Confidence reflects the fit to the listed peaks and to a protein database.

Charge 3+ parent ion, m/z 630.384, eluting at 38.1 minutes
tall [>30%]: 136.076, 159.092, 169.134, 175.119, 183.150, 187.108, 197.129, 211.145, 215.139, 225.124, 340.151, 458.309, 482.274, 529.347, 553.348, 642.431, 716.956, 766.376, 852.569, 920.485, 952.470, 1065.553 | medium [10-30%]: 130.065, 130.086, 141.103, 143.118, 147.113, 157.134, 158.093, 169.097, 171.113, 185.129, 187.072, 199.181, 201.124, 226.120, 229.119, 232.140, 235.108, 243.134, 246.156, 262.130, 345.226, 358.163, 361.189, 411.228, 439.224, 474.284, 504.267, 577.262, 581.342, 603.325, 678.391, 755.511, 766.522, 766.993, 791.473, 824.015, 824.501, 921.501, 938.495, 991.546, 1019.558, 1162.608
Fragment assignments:
m/z 158.093: y1-NH3
m/z 175.119: y1
m/z 215.139: a2
m/z 225.124: b2-H2O
m/z 232.140: y2
m/z 243.134: b2
m/z 340.151: b3-H2O
m/z 345.226: y3
m/z 358.163: b3
m/z 439.224: b4-H2O
m/z 458.309: y4
m/z 482.274: int PVRE
m/z 529.347: y5
m/z 581.342: int PVREV
m/z 642.431: y6
m/z 678.391: int PVREVP
m/z 716.956: y13(2+)
m/z 755.511: y7
m/z 852.569: y8
m/z 920.485: b8-H2O
m/z 938.495: b8
m/z 1019.558: b9-H2O
Assignment: ELDVPVREVPLLALIGR
Confidence: 99%
Modified residues: none | Calculated mass: 1888.1146 Da | Backbone bonds with an ion: 12 of 16 | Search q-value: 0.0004 | From protein: Glycogen synthase (glgA, A0A0K2GFS6) | Species: Nitrospira moscoviensis | Residues the ladder does not order: E1-L2, P5-E8

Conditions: The sample was taken from Nitrospira moscoviensis. Sample conditions: strain: M-1; genome: NZ_CP011801.1; material: cells; medium: NOB mineral salts medium with nitrite; setting: membrane bioreactor, steady state; extract: membrane protein fraction (DDM solubilised). Cleavage enzyme: trypsin. The measurements were made on Q Exactive.